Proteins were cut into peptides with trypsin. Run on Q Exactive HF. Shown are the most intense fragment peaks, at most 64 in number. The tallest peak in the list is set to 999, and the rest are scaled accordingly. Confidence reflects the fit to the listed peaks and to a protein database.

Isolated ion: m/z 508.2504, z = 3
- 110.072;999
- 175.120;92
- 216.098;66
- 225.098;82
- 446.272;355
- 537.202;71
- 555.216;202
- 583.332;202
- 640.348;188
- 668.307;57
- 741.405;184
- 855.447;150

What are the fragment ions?
110.072 [imm H]; 175.120 [y1]; 216.098 [int(NT)]; 225.098 [b2]; 446.272 [y4]; 537.202 [b5-H2O]; 555.216 [b5]; 583.332 [y5]; 640.348 [y6]; 668.307 [b6]; 741.405 [y7]; 855.447 [y8]

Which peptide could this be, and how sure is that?
HSNTDLNTGHGTIR, probability 99%

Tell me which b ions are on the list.
b2, b5 and b6.

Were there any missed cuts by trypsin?
No, none.

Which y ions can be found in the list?
y1, y4, y5, y6, y7 and y8.